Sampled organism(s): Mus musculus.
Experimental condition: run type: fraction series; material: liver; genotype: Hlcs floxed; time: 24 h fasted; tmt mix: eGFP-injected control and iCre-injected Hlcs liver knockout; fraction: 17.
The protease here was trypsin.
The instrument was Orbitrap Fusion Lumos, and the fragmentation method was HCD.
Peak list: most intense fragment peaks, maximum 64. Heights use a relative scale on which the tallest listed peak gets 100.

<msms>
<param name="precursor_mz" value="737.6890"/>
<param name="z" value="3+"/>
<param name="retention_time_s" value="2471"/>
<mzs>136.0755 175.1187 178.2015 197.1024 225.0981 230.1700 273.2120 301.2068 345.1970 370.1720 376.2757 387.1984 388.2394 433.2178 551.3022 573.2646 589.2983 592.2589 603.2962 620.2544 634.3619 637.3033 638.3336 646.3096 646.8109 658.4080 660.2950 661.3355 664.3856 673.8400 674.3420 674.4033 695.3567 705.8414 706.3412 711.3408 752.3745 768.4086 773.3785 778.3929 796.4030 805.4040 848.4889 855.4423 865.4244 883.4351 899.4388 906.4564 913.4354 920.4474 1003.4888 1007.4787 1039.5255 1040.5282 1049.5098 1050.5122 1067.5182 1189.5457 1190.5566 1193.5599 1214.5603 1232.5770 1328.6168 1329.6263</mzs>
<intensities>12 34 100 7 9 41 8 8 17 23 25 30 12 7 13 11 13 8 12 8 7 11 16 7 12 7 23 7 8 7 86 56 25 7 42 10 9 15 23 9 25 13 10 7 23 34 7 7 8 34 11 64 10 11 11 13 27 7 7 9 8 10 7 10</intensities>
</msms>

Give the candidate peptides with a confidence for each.
* (tmt)-ASYSGTSPSHSFISGEPDR	0.99

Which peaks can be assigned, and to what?
136.08: imm. Y
175.12: y(1)
197.10: int. SH-CO
225.10: int. SH
230.17: intact tag
273.21: a(1)
301.21: b(1)
370.17: y(3)-NH3
387.20: y(3)
388.24: b(2)
551.30: b(3)
573.26: y(5)
637.30: b(11)-H2O++
638.33: b(4)
646.31: b(11)++
660.30: y(6)
695.36: b(5)
768.41: a(6)
773.38: y(7)
778.39: b(6)-H2O
796.40: b(6)
855.44: a(7)
865.42: b(7)-H2O
883.44: b(7)
920.45: y(8)
1007.48: y(9)
1039.53: a(9)
1040.53: a(9) isotope
1049.51: b(9)-H2O
1050.51: b(9)-H2O isotope
1067.52: b(9)
1328.62: y(12)
1329.63: y(12) isotope

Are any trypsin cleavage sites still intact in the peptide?
Missed sites: 0.

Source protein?
Pleckstrin homology-like domain family B member 2 (Phldb2, Q8K1N2), residues 353 to 371.